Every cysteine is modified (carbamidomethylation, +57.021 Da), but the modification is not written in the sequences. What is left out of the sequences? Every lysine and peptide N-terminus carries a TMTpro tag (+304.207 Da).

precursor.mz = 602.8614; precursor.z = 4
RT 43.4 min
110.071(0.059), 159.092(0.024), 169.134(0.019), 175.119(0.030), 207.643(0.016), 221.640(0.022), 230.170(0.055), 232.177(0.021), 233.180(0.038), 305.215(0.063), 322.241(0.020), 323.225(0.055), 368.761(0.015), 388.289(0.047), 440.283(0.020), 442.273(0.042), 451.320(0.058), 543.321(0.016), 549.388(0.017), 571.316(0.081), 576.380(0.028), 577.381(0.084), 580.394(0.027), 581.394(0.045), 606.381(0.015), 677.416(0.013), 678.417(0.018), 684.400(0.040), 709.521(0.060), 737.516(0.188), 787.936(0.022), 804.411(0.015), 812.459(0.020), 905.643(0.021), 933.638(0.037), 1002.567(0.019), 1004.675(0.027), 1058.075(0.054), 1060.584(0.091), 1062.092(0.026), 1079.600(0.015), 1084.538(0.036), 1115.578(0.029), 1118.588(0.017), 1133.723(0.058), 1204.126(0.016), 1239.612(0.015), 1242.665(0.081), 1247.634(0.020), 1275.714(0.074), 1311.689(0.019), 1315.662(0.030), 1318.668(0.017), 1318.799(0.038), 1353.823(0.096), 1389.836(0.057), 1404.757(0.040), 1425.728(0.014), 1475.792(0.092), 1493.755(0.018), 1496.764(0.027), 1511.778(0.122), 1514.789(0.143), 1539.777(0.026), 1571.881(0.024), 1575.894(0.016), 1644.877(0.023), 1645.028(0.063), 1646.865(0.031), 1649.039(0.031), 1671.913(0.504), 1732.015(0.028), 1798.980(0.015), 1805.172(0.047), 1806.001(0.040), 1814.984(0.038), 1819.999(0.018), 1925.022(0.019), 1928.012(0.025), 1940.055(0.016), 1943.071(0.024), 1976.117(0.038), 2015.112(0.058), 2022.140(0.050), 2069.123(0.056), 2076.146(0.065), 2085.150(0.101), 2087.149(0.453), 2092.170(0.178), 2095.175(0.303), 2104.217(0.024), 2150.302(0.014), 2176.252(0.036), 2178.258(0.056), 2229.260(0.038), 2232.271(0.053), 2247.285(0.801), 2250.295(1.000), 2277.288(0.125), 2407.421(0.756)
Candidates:
#1 KPVAEAGGAWRPEK, confident, 99%
Mods: only the fixed ones; Molecular formula: C91[13C]21H181N23[15N]6O28; Calculated monoisotopic mass: 2407.4157 Da; Error: +0.3 ppm; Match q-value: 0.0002; Protein: APC regulator of WNT signaling pathway 2 (Apc2, A0ABK0LAD0)
Fragment assignments: 159.092 (imm W), 305.215 (intact tag), 451.320 (y1), 677.416 (y3), 709.521 (a1), 737.516 (b1), 787.936 (y12++), 905.643 (a3), 933.638 (b3), 1002.567 (y5-NH3), 1004.675 (b4), 1133.723 (b5), 1275.714 (y9), 1318.799 (b8), 1389.836 (b9), 1404.757 (y10), 1475.792 (y11), 1671.913 (y13), 1732.015 (b11)

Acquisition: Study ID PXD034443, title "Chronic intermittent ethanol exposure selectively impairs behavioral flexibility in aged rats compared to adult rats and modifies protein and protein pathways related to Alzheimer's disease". The sample was sourced from Rattus norvegicus. Conditions of this sample: material: hippocampus; time: aged (70 weeks old at start); tmt mix: ethanol gavage and water gavage rats; fraction: 12. Digestion protease: trypsin. What were the spectra measured on? Q Exactive HF.